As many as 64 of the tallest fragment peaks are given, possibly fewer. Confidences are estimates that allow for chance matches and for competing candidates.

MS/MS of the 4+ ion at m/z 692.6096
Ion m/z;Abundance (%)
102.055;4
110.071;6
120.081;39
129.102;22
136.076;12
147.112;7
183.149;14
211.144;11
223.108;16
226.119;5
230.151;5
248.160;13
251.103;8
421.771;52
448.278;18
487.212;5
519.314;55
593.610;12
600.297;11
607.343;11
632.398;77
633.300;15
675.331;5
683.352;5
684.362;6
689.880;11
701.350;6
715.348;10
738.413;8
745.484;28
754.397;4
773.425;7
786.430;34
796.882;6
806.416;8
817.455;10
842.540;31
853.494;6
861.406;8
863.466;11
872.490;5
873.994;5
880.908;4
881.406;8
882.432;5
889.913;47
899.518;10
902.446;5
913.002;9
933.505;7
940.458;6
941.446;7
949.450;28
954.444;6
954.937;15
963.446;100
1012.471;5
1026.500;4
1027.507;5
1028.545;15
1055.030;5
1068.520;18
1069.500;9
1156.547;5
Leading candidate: DKTKQDWINYHYEGFPLIASLTK (prob. 0.99)
Chemical formula: C129H191N31O37
Calculated monoisotopic mass: 2766.4017 Da
Precursor error: +2.7 ppm
Matched intensity: 68%
Neutral mass: 2766.409 Da
Marked peaks:
- b15(2+), 963.446
- y6, 632.398
- y5, 519.314
- y8(2+), 421.771
- b14(2+), 889.913
- F immonium, 120.081
- y8, 842.540
- y7, 745.484
- y1-H2O, 129.102
- b17(2+), 1068.520
- y4, 448.278
- b15-NH3(2+), 954.937
- int PL-CO, 183.149
- y2, 248.160
- Y immonium, 136.076
- b14(3+), 593.610
- int PL, 211.144
- b11(2+), 715.348
- b13(2+), 861.406
- b14-NH3(2+), 881.406
- y16(2+), 933.505
- y1, 147.112
- H immonium, 110.071
- b12(2+), 796.882
- b15-H2O(2+), 954.444
- b7, 902.446
- y2-H2O, 230.151
- b2-H2O, 226.119
- E immonium, 102.055
- b14-H2O(2+), 880.908

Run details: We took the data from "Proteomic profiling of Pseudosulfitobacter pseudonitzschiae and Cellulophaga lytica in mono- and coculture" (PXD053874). The study's record names Cellulophaga lytica and Pseudosulfitobacter pseudonitzschiae. Sample details: material: cells from agar colonies; medium: RMAR agar (1.2% agar). Enzymatic digestion was performed using trypsin. Acquisition: HCD on Orbitrap Exploris 480.